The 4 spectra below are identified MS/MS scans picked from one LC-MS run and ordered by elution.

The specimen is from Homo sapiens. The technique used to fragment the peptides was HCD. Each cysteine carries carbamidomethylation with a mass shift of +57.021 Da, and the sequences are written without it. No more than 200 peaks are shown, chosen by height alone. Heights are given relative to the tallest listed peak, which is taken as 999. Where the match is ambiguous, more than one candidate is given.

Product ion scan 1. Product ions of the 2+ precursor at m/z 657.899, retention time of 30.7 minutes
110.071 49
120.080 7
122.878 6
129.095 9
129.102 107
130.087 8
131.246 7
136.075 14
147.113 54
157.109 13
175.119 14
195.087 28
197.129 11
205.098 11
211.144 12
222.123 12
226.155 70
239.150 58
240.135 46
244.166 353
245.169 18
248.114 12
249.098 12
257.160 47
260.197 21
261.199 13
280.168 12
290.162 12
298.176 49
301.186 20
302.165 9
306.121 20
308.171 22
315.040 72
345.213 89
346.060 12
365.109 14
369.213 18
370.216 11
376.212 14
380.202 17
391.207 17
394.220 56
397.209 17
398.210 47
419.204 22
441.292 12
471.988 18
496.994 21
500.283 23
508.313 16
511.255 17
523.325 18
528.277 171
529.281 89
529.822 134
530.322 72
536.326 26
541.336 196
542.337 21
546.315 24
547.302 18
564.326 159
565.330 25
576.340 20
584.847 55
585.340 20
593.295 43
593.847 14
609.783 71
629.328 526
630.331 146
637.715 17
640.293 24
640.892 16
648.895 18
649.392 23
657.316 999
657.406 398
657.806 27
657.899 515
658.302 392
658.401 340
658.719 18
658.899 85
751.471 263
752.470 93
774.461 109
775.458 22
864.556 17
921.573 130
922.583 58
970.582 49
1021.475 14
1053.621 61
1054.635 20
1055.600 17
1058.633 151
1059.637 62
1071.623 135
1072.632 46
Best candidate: KQHGIPIPVTPK
Estimated confidence: very high
Marked peaks: precursor++ (657.899), y2 (244.166), precursor++ isotope (658.401), y7 (751.471), y5 (541.336), b5 (564.326), y10 (1058.633), b10 (1071.623), y10++ (529.822), y9 (921.573), b7 (774.461), y1-H2O (129.102), y7 isotope (752.470), y3 (345.213), precursor++ 2nd isotope (658.899), y10++ isotope (530.322), y2-H2O (226.155), y10 isotope (1059.637), b10-H2O (1053.621), y9 isotope (922.583), b2-H2O (239.150), b3 (394.220), b11++ (584.847), y1 (147.113), b9 (970.582), immonium H (110.071), int(PVT) (298.176), b2 (257.160), b10 isotope (1072.632), b2-NH3 (240.135), int(HG) (195.087), a5 (536.326), b5 isotope (565.330), b5-H2O (546.315), precursor-H2O++ isotope (649.392), int(HGI) (308.171), b7 isotope (775.458), y5 isotope (542.337), y11-NH3++ (585.340), precursor-H2O++ (648.895), b5-NH3 (547.302), y5-H2O (523.325), y2 isotope (245.169), y8 (864.556), int(PIPVT) (508.313), b3-H2O (376.212), y11++ (593.847), int(PVT-H2O) (280.168), int(IP) (211.144), int(PV) (197.129), y1-NH3 (130.087)

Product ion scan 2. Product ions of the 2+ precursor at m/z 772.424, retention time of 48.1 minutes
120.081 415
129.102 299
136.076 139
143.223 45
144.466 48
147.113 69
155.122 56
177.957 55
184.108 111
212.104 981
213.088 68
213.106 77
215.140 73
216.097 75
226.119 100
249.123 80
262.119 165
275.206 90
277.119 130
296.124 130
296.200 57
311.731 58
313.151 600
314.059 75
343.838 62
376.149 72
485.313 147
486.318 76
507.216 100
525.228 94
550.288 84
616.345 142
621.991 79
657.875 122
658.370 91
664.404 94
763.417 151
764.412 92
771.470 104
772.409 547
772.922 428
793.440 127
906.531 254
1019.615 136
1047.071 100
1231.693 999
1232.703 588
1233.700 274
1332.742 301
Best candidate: PNTPDILEIEFKK
Estimated confidence: very high
Marked peaks: y10 (1231.693), b2 (212.104), b3 (313.151), y10 isotope (1232.703), immonium F (120.081), y11 (1332.742), y1-H2O (129.102), y10 2nd isotope (1233.700), y7 (906.531), precursor-H2O++ (763.417), y10++ (616.345), y8 (1019.615), int(EF) (277.119), b3-NH3 (296.124), y6 (793.440), y11-H2O++ (657.875), a2 (184.108), b5-H2O (507.216), b5 (525.228), y5 (664.404), y2 (275.206), int(EF-CO) (249.123), b2 isotope (213.106), int(NT) (216.097), y1 (147.113), int(PD) (213.088)

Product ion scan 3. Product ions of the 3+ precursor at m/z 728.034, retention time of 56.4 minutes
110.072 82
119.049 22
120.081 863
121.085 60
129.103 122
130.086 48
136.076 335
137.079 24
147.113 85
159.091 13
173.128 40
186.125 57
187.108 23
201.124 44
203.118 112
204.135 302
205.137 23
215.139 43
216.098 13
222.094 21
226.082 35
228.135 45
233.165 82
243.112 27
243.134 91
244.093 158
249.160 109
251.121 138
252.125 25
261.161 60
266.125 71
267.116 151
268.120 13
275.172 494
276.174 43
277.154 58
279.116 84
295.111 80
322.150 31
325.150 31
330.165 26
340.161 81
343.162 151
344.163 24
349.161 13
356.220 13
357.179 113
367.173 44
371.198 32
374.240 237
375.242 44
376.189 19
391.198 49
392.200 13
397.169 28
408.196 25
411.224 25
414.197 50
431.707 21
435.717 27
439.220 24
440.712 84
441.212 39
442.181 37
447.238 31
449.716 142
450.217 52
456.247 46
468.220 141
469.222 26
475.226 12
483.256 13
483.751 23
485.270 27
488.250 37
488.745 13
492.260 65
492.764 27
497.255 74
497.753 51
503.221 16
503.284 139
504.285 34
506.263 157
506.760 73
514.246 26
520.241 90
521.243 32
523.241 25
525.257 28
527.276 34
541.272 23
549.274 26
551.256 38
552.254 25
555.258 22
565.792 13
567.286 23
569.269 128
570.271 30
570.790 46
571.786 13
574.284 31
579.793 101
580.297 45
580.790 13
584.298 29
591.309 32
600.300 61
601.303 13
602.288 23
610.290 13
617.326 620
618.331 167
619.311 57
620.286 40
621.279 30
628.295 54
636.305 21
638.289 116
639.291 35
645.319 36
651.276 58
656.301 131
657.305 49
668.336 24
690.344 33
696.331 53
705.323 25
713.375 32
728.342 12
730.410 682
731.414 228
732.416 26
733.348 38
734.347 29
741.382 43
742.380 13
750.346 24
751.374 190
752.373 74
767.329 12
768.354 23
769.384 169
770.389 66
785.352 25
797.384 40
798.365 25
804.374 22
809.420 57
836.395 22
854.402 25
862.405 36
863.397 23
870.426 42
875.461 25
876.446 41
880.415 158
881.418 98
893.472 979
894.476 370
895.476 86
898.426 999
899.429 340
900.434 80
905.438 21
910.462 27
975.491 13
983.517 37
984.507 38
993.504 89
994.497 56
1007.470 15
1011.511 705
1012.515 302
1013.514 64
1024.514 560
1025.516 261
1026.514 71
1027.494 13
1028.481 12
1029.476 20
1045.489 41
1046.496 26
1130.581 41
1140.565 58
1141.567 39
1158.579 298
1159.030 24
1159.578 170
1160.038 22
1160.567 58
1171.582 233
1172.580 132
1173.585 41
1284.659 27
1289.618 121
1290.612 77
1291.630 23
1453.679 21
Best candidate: TTHQTSLELFMYLNEVAGK
Estimated confidence: very high
Marked peaks: b8 (898.426), y8 (893.472), immonium F (120.081), b9 (1011.511), y7 (730.410), y6 (617.326), y9 (1024.514), y3 (275.172), y8 isotope (894.476), b8 isotope (899.429), immonium Y (136.076), y2 (204.135), b9 isotope (1012.515), b10 (1158.579), y9 isotope (1025.516), y4 (374.240), y10 (1171.582), y7 isotope (731.414), b7-H2O (751.374), b10 isotope (1159.578), b7 (769.384), y6 isotope (618.331), b8-H2O (880.415), int(NE) (244.093), b9++ (506.263), int(MY-CO) (267.116), int(NEV) (343.162), b8++ (449.716), b4 (468.220), y5 (503.284), int(FM-CO) (251.121), y10 isotope (1172.580), b6 (656.301), b5 (569.269), y1-H2O (129.103), b11 (1289.618), b6-H2O (638.289), int(LNE) (357.179), int(YL-CO) (249.160), b10++ (579.793), b8-H2O isotope (881.418), int(LE) (243.134), int(YLNE) (520.241), b9-H2O (993.504), y8 2nd isotope (895.476), y1 (147.113), int(FM) (279.116), b8-H2O++ (440.712), int(LF-CO) (233.165), immonium H (110.072), b3 (340.161), int(MY) (295.111), b8 2nd isotope (900.434), b11 isotope (1290.612), b7-H2O isotope (752.373), b9-H2O++ (497.255), b9++ isotope (506.760), y9 2nd isotope (1026.514), int(HQ) (266.125), b7 isotope (770.389), b9 2nd isotope (1013.514), y6-NH3 (600.300), int(LF) (261.161), immonium F isotope (121.085), b10-H2O (1140.565), int(YL) (277.154), y2-H2O (186.125), b8++ isotope (450.217), b9-H2O++ isotope (497.753), int(NEVA) (414.197), b6 isotope (657.305), int(YLN) (391.198), y1-NH3 (130.086), int(LNEV) (456.247), b10-H2O++ (570.790), b10++ isotope (580.297), int(LN) (228.135), y4 isotope (375.242), int(THQ) (367.173), int(SL) (201.124), int(LE-CO) (215.139), y3 isotope (276.174), a10 (1130.581), y10 2nd isotope (1173.585), y8-NH3 (876.446), int(SL-CO) (173.128), b8-H2O++ isotope (441.212), b10-H2O isotope (1141.567), b5-H2O (551.256), int(FMY) (442.181), a9 (983.517), b11++ (645.319), b6-H2O isotope (639.291), int(NE-H2O) (226.082), y5 isotope (504.285), int(ELFM) (521.243), y8++ (447.238), b3-H2O (322.150), int(NEV-H2O) (325.150), b5 isotope (570.271), y5-H2O (485.270), y11 (1284.659), y7 2nd isotope (732.416), b4 isotope (469.222), int(SLE) (330.165), b5-H2O isotope (552.254), int(FM-CO) isotope (252.125), int(MYL) (408.196), y8-H2O (875.461), immonium Y isotope (137.079), int(NEV) isotope (344.163), y2 isotope (205.137), y2-NH3 (187.108), a5 (541.272), b11-H2O++ (636.305), b7-H2O++ (376.189), int(LEL) (356.220), int(LFM) (392.200), int(THQ-H2O) (349.161), int(MY-CO) isotope (268.120), int(NE-CO) (216.098), y6-NH3 isotope (601.303)

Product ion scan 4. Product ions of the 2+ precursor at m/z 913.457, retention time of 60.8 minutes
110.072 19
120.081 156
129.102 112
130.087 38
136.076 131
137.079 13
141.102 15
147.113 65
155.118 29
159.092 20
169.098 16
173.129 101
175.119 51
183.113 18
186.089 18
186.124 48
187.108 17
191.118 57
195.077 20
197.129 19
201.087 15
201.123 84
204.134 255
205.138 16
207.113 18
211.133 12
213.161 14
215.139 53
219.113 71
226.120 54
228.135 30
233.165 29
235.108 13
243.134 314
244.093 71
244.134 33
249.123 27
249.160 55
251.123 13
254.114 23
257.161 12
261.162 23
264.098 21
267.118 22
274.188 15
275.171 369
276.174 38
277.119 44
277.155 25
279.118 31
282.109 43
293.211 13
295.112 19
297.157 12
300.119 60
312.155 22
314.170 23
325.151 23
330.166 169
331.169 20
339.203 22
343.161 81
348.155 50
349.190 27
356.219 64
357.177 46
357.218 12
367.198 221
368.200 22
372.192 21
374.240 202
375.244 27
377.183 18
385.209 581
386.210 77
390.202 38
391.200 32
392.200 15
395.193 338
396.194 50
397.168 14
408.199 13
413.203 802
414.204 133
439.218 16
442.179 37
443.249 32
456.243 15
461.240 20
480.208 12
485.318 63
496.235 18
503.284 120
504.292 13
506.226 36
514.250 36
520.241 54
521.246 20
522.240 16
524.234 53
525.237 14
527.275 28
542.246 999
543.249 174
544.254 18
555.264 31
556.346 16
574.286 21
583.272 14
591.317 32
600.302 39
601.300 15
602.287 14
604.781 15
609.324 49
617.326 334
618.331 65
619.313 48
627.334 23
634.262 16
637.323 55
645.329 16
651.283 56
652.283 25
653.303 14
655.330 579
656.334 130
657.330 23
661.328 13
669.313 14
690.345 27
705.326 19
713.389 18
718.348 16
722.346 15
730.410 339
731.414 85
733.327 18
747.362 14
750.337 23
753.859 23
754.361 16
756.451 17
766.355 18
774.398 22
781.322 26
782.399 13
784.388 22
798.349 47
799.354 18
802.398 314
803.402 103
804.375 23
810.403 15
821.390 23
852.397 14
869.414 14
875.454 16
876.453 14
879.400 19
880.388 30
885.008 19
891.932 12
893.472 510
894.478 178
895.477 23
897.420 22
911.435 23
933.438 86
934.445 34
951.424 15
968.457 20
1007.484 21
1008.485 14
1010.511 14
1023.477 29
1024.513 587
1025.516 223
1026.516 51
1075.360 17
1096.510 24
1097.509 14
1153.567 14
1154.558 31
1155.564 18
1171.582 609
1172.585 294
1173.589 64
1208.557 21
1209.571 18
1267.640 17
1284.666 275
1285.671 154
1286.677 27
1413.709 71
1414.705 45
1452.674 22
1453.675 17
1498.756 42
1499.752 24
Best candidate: [Gln->pyro-Glu]-QTSLELFMYLNEVAGK
Estimated confidence: very high
Marked peaks: b5 (542.246), b4 (413.203), y10 (1171.582), y9 (1024.513), a4 (385.209), b6 (655.330), y8 (893.472), y3 (275.171), y7 (730.410), b4-H2O (395.193), y6 (617.326), int(LE) (243.134), b7 (802.398), y10 isotope (1172.585), y11 (1284.666), y2 (204.134), y9 isotope (1025.516), y4 (374.240), y8 isotope (894.478), b5 isotope (543.249), int(SLE) (330.166), immonium F (120.081), y11 isotope (1285.671), b4 isotope (414.204), immonium Y (136.076), b6 isotope (656.334), y5 (503.284), y1-H2O (129.102), b7 isotope (803.402), int(SL-CO) (173.129), b8 (933.438), y7 isotope (731.414), int(SL) (201.123), int(NEV) (343.161), a4 isotope (386.210), y12 (1413.709), int(NE) (244.093), y1 (147.113), y6 isotope (618.331), y10 2nd isotope (1173.589), int(LEL) (356.219), b3 (300.119), int(YL-CO) (249.160), b6-H2O (637.323), int(YLNE) (520.241), int(LE-CO) (215.139), b5-H2O (524.234), y9 2nd isotope (1026.516), b4-H2O isotope (396.194), y2-H2O (186.124), int(LNE) (357.177), y12 isotope (1414.705), b3-H2O (282.109), y6-NH3 (600.302), y3 isotope (276.174), y1-NH3 (130.087), int(ELF) (390.202), int(FMY) (442.179), a5 (514.250), b8 isotope (934.445), int(LE) isotope (244.134), int(YLN) (391.200), int(SLEL) (443.249), int(LFMY) (555.264), y10-NH3 (1154.558), int(FM) (279.118), int(LN) (228.135), int(LF-CO) (233.165), y11 2nd isotope (1286.677), y4 isotope (375.244), int(YL) (277.155), b9 (1096.510), a6 (627.334), int(NEV-H2O) (325.151), int(LF) (261.162), y8 2nd isotope (895.477), int(MY-CO) (267.118), b7-H2O (784.388), int(SLE-H2O) (312.155), b12 (1452.674), int(ELF-H2O) (372.192), y9-NH3 (1007.484), int(SLE) isotope (331.169), int(ELFM) (521.246), b2-H2O (195.077), int(MY) (295.112), y10-NH3 isotope (1155.564), int(SL-H2O) (183.113), y7-NH3 (713.389), b5 2nd isotope (544.254), y11-NH3 (1267.640), b12 isotope (1453.675), y2-NH3 (187.108), int(MYLN) (522.240), y2 isotope (205.138), y6-NH3 isotope (601.300), int(LNEV) (456.243), int(LFM) (392.200), y9-NH3 isotope (1008.485), y10-H2O (1153.567), b9 isotope (1097.509), b5-H2O isotope (525.237), immonium Y isotope (137.079), int(FM-CO) (251.123), y5 isotope (504.292), y3-H2O (257.161)